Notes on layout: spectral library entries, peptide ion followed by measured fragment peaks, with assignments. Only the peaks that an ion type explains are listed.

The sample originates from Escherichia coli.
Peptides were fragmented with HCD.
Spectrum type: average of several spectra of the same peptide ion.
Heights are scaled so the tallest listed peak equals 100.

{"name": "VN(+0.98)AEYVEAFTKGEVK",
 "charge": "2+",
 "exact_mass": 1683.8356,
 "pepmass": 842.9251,
 "ions": [[120.081, 14, "imm F"], [129.102, 74, "y1-18"], [130.086, 20, "y1-17"], [136.076, 36, "imm Y"], [147.113, 43, "y1"], [215.102, 31, "b2"], [246.181, 34, "y2"], [258.144, 13, "a3"], [286.139, 23, "b3"], [293.111, 12, "int EY"], [316.113, 59, "int N(+0.98)AE"], [387.188, 12, "a4"], [397.170, 14, "b4-18"], [415.181, 27, "b4"], [432.245, 28, "y4"], [479.176, 43, "int N(+0.98)AEY"], [550.250, 27, "a5"], [560.339, 18, "y5"], [578.244, 41, "b5"], [661.390, 27, "y6"], [700.357, 16, "y12(2+)"], [735.877, 23, "y13(2+)"], [793.390, 43, "y14(2+)"], [808.457, 32, "y7"], [833.917, 14, "parent-18(2+)"], [879.493, 50, "y8"], [1008.534, 100, "y9"], [1107.604, 72, "y10"], [1270.667, 50, "y11"], [1399.710, 22, "y12"], [1439.667, 12, "b13"]]}
Estimated confidence: 99%

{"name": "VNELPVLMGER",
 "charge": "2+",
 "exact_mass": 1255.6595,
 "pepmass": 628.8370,
 "ions": [[102.055, 9, "imm E"], [104.053, 5, "imm M"], [112.087, 5, "imm R-17"], [158.092, 9, "y1-17"], [169.133, 27, "int PV-28"], [175.119, 41, "y1"], [186.123, 9, "a2"], [197.092, 22, "b2-17"], [197.128, 32, "int PV"], [214.118, 70, "b2"], [216.098, 6, "int NE-28"], [226.082, 11, "int NE-18"], [244.092, 29, "int NE"], [315.166, 5, "a3"], [326.133, 17, "b3-17"], [339.166, 6, "int NEL-18"], [343.161, 47, "b3"], [344.160, 10, "y3-17"], [357.176, 11, "int NEL"], [361.182, 6, "y3"], [492.223, 8, "y4"], [605.307, 12, "y5"], [704.376, 6, "y6"], [784.405, 6, "y7-17"], [801.428, 100, "y7"], [914.511, 10, "y8"], [1043.554, 8, "y9"]]}
Estimated confidence: 99%

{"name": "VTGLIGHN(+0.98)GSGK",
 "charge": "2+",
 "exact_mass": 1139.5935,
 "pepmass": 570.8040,
 "ions": [[110.071, 82, "imm H"], [129.102, 51, "y1-18"], [130.087, 25, "y1-17"], [141.067, 8, "int TG-18"], [147.113, 47, "y1"], [159.077, 18, "int TG"], [173.128, 51, "a2"], [183.113, 24, "b2-18"], [186.124, 9, "y2-18"], [195.089, 14, "int GH"], [201.123, 36, "b2"], [204.135, 19, "y2"], [240.134, 100, "b3-18"], [258.144, 25, "b3"], [291.166, 8, "y3"], [308.173, 8, "int IGH"], [329.152, 8, "y7(2+)"], [343.234, 22, "a4"], [348.187, 33, "y4"], [371.230, 7, "b4"], [385.692, 11, "y8(2+)"], [417.211, 9, "b9-17(2+)"], [463.215, 83, "y5"], [582.263, 10, "y6-18"], [600.272, 31, "y6"], [639.285, 14, "y7-18"], [657.295, 72, "y7"], [752.372, 7, "y8-18"], [770.377, 35, "y8"], [940.489, 21, "y10"]]}
Estimated confidence: 99%

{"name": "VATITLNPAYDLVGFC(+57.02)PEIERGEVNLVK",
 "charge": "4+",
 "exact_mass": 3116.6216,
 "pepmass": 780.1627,
 "ions": [[120.081, 28, "imm F"], [129.103, 35, "y1-18"], [130.087, 18, "y1-17"], [133.043, 21, "imm C(cam)"], [136.076, 44, "imm Y"], [141.102, 6, "int PA-28"], [143.118, 14, "a2"], [147.113, 36, "y1"], [169.098, 11, "int PA"], [171.113, 19, "b2"], [212.103, 6, "int NP"], [246.182, 17, "y2"], [254.150, 14, "b3-18"], [272.159, 12, "b3"], [279.098, 10, "int YD"], [308.107, 5, "int FC(+57.02)"], [329.183, 5, "int TLN"], [365.128, 10, "int GFC(+57.02)"], [367.234, 9, "b4-18"], [447.188, 32, "int PAYD"], [468.283, 8, "b5-18"], [560.273, 6, "int PAYDL"], [581.366, 10, "b6-18"], [599.376, 7, "b6"], [691.886, 29, "y12(2+)"], [695.409, 21, "b7-18"], [696.404, 9, "b7-18 13C"], [713.420, 22, "b7"], [771.901, 19, "y13(2+)"], [845.436, 19, "y14(2+)"], [873.946, 100, "y15(2+)"], [881.510, 5, "b9"], [923.481, 47, "y16(2+)"], [980.022, 9, "y17(2+)"], [1037.535, 12, "y18(2+)"], [1119.069, 11, "y19(2+)"], [1141.590, 5, "b11-18"], [1159.601, 12, "b11"], [1382.767, 21, "y12"]]}
Estimated confidence: 99%